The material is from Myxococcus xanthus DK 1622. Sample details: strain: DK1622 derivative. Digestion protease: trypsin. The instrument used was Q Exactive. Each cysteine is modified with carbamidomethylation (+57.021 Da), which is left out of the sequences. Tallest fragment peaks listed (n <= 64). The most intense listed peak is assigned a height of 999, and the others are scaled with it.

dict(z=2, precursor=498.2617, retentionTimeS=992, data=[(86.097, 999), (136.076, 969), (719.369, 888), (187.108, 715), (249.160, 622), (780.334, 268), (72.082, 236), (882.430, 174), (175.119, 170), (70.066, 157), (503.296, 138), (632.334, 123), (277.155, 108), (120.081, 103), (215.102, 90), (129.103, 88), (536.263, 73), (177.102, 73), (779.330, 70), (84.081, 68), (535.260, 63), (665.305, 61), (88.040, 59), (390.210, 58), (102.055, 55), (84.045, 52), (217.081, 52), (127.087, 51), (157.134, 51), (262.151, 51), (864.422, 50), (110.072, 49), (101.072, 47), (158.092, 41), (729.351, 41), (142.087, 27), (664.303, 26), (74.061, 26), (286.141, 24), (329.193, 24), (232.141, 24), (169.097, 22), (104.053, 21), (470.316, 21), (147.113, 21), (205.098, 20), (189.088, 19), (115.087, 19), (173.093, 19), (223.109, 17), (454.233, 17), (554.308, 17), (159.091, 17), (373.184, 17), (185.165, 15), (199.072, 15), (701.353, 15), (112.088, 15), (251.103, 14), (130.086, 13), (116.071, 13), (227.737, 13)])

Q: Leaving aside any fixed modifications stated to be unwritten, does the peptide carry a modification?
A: No.

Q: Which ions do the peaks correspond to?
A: 175.119 = y1 +R, 262.151 = y2 +S, 390.210 = y3 +Q, 503.296 = y4 +L, 632.334 = y5 +E, 719.369 = y6 +S, 882.430 = y7 +Y, 277.155 = b2 +LY, 158.092 = y1-NH3, 373.184 = y3-NH3, 701.353 = y6-H2O, 864.422 = y7-H2O, 249.160 = a2, 189.088 = int(SE-CO), 199.072 = int(SE-H2O), 217.081 = int(SE), 223.109 = int(YS-CO), 251.103 = int(YS), 84.045 = Imm-E-H2O, 86.097 = Imm-L/I, 101.072 = Imm-Q, 102.055 = Imm-E, 112.088 = Imm-R-NH3, 136.076 = Imm-Y

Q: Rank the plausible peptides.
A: LYSELQSR
Estimated confidence: 0.99